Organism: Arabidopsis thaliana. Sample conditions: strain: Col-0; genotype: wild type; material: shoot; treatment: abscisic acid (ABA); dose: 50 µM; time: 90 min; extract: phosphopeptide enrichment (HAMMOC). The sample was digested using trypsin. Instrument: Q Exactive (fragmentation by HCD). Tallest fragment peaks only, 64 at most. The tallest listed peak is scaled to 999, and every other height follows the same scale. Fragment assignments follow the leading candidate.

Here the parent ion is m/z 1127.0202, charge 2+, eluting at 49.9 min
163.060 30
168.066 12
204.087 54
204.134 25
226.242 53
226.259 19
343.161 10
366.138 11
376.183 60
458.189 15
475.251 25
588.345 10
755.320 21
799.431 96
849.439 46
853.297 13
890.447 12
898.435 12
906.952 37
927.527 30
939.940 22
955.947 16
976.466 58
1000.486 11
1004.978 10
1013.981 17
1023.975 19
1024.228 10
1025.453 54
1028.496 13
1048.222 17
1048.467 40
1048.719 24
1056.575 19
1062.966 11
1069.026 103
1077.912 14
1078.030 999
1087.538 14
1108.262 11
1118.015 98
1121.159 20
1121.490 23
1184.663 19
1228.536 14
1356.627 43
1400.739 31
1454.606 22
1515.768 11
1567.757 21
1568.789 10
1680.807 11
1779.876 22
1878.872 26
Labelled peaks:
y2 +GK 204.134
y4 +GD 376.183
y5 +V 475.251
y8 +PNL 799.431
y9 +K 927.527
y10 +E 1056.575
y11 +K 1184.663
y13 +SE 1400.739
y14 +D 1515.768
y16++ +LS(+79.97) 898.435
y17++ +D 955.947
b4 343.161
b5 +D 458.189
b8 +LS(+79.97)D 853.297
b13 1454.606
b19++ 1025.453
y16-H3PO4++ 849.439
y17-H3PO4++ 906.952
y20-H3PO4++ 1028.496
b8-H3PO4 755.320
b12-H3PO4 1228.536
b13-H3PO4 1356.627
b16-H3PO4 1680.807
b17-H3PO4 1779.876
b17-H3PO4++ 890.447
b19-H3PO4++ 976.466
b20-H3PO4++ 1004.978
prec-H3PO4++ 1078.030
prec-H2O++ 1118.015
Interpretation: VGADDLS(+79.97)DSEKEKPNLVGDGK
Reliability: 99%
Mods: phosphorylation on S7 | Molecular formula: C90H150N25O40P | Monoisotopic mass: 2252.0210 Da | Error: +2.2 ppm | Matched intensity: 75% | Cleavages seen: 11 of 20 | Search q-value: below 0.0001 | Order not fixed by the main ion series: V1-D4, L6-S7, S9-E10, P14-L16, G18-D19, G20-K21